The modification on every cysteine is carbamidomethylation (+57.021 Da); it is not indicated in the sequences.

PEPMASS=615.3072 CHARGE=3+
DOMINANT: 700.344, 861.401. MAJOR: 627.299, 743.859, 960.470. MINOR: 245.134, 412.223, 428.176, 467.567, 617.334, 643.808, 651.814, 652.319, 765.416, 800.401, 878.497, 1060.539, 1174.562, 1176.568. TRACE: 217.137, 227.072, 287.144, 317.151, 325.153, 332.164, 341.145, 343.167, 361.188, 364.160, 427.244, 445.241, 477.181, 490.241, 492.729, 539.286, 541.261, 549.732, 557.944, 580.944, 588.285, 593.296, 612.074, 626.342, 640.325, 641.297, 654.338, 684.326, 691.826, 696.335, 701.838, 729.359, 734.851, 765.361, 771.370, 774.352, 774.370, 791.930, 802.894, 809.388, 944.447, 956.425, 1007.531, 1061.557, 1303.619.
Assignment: LMLSPQDVVSFHEWR, 0.99
Modified residues: none; Mass error: -4.8 ppm; Backbone bonds with an ion: 10 of 14; Protein match: G protein-coupled receptor kinase (BJG266_LOCUS23415, A0A815LCR1); Precursor neutral mass: 1842.900 Da; Residues the ladder does not order: L1-M2, D7-V8, E13-R15
Labelled peaks:
490.241 → y3
627.299 → y4
774.370 → y5
861.401 → y6
960.470 → y7
1174.562 → y9
651.814 → y10^2
700.344 → y11^2
743.859 → y12^2
800.401 → y13^2
245.134 → b2
691.826 → y11-NH3^2
734.851 → y12-H2O^2
217.137 → a2
332.164 → MLS internal
341.145 → PQD internal
428.176 → SPQD internal
539.286 → PQDVV internal
652.319 → y10^2+i

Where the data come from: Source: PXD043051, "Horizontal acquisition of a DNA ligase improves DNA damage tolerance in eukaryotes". The origin of the sample is Adineta vaga. Recorded for this sample: material: whole animal soluble protein extract. The protein sample was treated with trypsin for digestion. Run on timsTOF Pro.